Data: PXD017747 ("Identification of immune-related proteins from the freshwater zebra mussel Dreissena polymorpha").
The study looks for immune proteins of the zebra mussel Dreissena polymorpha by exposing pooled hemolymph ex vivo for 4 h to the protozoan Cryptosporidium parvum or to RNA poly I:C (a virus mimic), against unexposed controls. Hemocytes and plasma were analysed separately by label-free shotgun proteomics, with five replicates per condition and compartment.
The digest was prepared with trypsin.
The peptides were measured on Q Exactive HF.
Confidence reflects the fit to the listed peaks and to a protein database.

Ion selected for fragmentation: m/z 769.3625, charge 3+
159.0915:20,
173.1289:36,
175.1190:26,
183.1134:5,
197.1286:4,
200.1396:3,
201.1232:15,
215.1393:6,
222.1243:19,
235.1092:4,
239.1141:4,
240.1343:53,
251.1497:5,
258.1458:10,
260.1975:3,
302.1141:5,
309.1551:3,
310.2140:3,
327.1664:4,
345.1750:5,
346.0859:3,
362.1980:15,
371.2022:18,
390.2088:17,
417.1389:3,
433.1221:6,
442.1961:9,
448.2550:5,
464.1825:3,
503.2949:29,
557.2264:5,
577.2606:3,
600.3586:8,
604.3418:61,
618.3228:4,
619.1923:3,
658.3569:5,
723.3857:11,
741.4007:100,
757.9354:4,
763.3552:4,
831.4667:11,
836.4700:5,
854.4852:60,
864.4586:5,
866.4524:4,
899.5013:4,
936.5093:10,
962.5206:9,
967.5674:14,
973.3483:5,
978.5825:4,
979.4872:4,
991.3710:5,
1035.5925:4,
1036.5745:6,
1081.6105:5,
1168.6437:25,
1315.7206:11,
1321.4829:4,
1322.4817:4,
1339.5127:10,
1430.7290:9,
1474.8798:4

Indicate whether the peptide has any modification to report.
None.

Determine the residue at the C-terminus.
Arginine (R).

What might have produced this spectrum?
EKSDDDWDFSNIIHTLTNR [secure, 99%]

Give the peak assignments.
159.0915 = W immonium, 175.1190 = y1, 197.1286 = TL-H2O internal, 215.1393 = TL internal, 235.1092 = FS internal, 239.1141 = HT internal, 240.1343 = b2-H2O, 251.1497 = IH internal, 258.1458 = b2, 302.1141 = DW internal, 327.1664 = b3-H2O, 345.1750 = b3, 346.0859 = DDD internal, 362.1980 = y6-H2O 2+, 371.2022 = y6 2+, 390.2088 = y3, 417.1389 = DDW internal, 433.1221 = SDDD internal, 442.1961 = b4-H2O, 503.2949 = y4, 557.2264 = b5-H2O, 604.3418 = y5, 658.3569 = y11 2+, 723.3857 = y6-H2O, 741.4007 = y6, 763.3552 = parent-H2O 3+, 836.4700 = y7-H2O, 854.4852 = y7, 967.5674 = y8, 973.3483 = b8-H2O, 991.3710 = b8, 1081.6105 = y9, 1168.6437 = y10, 1315.7206 = y11, 1321.4829 = b11-H2O, 1322.4817 = b11-NH3, 1339.5127 = b11, 1430.7290 = y12

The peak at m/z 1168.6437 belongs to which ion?
Peak at m/z 1168.6437, assigned y10: the last 10 residues (SNIIHTLTNR), charge 1+.

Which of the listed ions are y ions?
y1, y3, y4, y5, y6, y7, y8, y9, y10, y11 and y12.

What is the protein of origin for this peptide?
1,4-alpha-glucan branching enzyme (DPMN_007684, A0A9D4MWM9), residues 432 to 450; the same sequence is also encoded elsewhere (other genes: 1).

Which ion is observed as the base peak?
m/z: 741.4007 | Ion: y6 | Description: the last 6 residues (HTLTNR), charge 1+